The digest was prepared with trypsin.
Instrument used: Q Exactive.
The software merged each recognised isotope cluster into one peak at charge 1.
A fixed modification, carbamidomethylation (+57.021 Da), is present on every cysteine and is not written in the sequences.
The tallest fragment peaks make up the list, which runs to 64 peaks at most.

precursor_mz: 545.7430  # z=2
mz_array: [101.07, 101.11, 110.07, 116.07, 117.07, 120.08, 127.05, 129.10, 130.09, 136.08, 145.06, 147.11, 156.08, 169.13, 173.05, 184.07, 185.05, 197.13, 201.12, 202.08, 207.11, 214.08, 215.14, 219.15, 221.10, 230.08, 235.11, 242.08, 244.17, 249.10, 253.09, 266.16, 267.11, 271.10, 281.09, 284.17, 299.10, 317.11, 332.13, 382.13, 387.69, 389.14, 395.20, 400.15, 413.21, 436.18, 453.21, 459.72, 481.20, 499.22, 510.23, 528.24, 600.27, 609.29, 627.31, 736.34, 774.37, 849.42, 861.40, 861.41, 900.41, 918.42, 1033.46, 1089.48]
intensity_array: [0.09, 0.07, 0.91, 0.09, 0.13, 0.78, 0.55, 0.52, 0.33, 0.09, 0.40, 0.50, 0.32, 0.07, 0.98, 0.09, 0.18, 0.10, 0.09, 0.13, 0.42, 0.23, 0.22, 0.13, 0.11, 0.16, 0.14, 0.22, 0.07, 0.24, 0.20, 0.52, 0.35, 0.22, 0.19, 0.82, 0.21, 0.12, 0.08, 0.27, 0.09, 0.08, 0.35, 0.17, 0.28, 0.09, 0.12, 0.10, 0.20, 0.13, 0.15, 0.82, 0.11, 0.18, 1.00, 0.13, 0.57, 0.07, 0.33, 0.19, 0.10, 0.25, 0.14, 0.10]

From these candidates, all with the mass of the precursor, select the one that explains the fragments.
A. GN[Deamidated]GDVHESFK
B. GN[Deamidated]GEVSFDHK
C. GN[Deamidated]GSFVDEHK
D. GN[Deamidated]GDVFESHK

Candidate C.

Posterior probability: 0.98
Fragment assignments:
101.11,imm. K
110.07,imm. H
120.08,imm. F
129.10,y1-H2O
130.09,y1-NH3
145.06,a2
147.11,y1
173.05,b2
202.08,a3
207.11,internal-SF-CO
230.08,b3
235.11,internal-SF
249.10,internal-EH-H2O
266.16,y2-H2O
267.11,internal-EH
284.17,y2
299.10,b4-H2O
317.11,b4
382.13,internal-DEH
387.69,y6++
395.20,y3-H2O
413.21,y3
459.72,y8++
481.20,internal-VDEH
510.23,y4-H2O
528.24,y4
609.29,y5-H2O
627.31,y5
774.37,y6
861.41,y7
900.41,y8-H2O
918.42,y8
1033.46,y9